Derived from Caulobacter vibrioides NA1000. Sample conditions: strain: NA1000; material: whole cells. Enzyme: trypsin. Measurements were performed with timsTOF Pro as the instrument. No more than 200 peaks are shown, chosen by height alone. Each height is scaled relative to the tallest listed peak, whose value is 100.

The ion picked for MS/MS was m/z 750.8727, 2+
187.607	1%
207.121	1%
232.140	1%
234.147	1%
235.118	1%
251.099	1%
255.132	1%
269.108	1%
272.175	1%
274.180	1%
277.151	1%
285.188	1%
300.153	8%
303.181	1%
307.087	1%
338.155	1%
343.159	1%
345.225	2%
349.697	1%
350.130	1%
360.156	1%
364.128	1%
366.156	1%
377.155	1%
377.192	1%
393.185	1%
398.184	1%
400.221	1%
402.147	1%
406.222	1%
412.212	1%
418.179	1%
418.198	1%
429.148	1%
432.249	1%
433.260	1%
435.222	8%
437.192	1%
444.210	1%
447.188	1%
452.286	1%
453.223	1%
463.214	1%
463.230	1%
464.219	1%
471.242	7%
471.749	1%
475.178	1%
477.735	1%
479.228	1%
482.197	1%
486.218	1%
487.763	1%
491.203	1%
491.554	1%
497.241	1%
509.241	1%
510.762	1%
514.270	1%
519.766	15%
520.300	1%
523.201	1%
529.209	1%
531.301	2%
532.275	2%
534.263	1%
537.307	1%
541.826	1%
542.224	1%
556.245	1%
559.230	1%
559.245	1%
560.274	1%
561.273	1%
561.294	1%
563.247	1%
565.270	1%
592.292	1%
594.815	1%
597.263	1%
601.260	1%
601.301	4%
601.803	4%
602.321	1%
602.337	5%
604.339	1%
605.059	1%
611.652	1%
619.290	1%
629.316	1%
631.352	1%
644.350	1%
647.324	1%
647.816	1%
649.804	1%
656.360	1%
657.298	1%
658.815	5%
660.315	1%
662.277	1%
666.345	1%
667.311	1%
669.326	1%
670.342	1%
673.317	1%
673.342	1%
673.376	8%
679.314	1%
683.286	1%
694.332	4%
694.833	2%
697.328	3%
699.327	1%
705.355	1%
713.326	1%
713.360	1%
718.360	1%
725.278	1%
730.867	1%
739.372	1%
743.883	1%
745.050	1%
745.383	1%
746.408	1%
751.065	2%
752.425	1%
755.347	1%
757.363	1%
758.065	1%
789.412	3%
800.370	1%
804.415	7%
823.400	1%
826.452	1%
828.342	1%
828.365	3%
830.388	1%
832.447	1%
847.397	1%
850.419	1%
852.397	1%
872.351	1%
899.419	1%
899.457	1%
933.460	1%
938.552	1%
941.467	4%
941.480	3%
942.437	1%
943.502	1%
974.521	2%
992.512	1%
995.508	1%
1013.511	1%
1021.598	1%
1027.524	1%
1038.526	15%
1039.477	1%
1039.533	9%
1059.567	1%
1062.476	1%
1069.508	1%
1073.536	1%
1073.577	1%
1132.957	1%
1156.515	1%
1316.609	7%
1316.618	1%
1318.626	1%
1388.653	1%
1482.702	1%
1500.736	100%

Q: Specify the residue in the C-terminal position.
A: That is arginine (R).

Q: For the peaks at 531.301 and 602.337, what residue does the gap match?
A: The observed gap, 71.036, agrees with the residue mass of alanine (A), 71.037.

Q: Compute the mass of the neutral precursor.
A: Neutral mass: 1499.731 Da; formula: (m/z − 1.00728) × 2.

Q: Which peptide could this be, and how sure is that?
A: LADYPHMAAWIGR
Certainty: secure, 99%

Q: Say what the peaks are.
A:
207.12: internal PH-CO
232.14: y2
235.12: internal PH
300.15: b3
345.23: y3
366.16: internal PHM
398.18: internal YPH
435.22: a4
437.19: internal PHMA
447.19: internal ADYP
463.21: b4
464.22: b4 iso1
471.24: y8^2+
514.27: y4-NH3
519.77: y9^2+
531.30: y4
532.28: a5
560.27: b5
601.30: y10^2+
601.80: y10^2+ iso1
602.34: y5
649.80: y11-H2O^2+
656.36: y6-NH3
658.82: y11^2+
673.38: y6
679.31: b6-H2O
694.33: y12^2+
694.83: y12^2+ iso1
697.33: b6
800.37: a7
804.42: y7
828.37: b7
899.42: b8
941.48: y8
1038.53: y9
1039.53: y9 iso1
1156.52: b10
1316.61: y11
1500.74: parent

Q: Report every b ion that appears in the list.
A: b3, b4, b5, b6, b7, b8 and b10.